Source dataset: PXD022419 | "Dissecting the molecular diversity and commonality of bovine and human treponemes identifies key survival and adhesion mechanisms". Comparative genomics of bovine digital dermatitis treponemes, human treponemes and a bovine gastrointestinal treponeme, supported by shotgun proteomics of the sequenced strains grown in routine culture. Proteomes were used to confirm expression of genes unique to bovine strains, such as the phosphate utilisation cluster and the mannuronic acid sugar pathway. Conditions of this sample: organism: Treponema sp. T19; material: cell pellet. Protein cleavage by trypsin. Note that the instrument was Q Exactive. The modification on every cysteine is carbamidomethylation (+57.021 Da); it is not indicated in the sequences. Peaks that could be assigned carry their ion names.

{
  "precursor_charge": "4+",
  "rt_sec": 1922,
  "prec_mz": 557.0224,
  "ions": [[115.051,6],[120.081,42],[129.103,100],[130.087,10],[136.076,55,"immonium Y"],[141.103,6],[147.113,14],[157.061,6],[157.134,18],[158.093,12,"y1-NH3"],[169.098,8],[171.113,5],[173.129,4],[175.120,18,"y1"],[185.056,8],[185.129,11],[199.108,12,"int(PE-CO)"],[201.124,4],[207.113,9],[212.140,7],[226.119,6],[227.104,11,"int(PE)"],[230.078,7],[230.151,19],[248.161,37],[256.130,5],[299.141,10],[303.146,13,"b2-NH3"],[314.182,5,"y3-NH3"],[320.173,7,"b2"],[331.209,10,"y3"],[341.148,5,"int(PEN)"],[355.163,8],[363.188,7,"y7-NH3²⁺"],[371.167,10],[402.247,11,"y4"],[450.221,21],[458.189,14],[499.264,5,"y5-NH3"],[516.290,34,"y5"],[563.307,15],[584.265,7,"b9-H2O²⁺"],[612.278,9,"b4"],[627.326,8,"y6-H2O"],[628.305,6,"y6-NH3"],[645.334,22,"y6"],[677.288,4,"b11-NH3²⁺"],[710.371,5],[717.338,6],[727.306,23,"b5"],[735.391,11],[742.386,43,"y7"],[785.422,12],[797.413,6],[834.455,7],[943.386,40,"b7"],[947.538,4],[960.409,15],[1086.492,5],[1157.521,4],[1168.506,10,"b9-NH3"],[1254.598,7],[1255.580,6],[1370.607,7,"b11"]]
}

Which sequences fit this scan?
#1 YRYEDTDKNANLPENAGVR	secure